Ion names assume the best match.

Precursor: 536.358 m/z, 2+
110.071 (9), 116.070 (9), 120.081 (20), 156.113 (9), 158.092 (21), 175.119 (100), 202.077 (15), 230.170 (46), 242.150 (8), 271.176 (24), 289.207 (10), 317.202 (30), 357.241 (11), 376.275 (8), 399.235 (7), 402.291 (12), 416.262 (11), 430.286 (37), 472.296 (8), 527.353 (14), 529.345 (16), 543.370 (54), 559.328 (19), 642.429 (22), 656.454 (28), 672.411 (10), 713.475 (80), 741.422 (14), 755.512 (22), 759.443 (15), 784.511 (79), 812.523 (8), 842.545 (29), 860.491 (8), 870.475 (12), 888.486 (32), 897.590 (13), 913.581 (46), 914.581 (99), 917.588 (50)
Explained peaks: 175.119 [y1 +R], 416.262 [y4 +GAL], 529.345 [y5 +L], 642.429 [y6 +I], 755.512 [y7 +I], 317.202 [b1 +(+229.16)-S], 430.286 [b2 +I], 543.370 [b3 +I], 656.454 [b4 +L], 713.475 [b5 +G], 784.511 [b6 +A], 897.590 [b7 +L], 158.092 [y1-NH3], 271.176 [y2-NH3], 399.235 [y4-NH3], 289.207 [a1], 402.291 [a2], 527.353 [parent-H2O++], 242.150 [int(LGA)], 230.170 [whole tag]
Top candidate: (+229.16)-SIILGALR (high, 99%)
Modified residues: a TMT 6/10/11-plex tag on the N-terminus
Formula: C46[13C]4H91N12[15N]O12
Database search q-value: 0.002
Observed mass: 1070.701 Da
Residues the ladder does not order: none

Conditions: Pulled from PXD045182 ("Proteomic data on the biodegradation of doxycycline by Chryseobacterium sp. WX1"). Sample: Chryseobacterium sp. P567. Sample conditions: strain: WX1; material: cells; time: 24 h; medium: doxycycline degradation medium. Proteins were subjected to digestion with trypsin. Fragmentation by HCD; spectra measured on Orbitrap Exploris 480.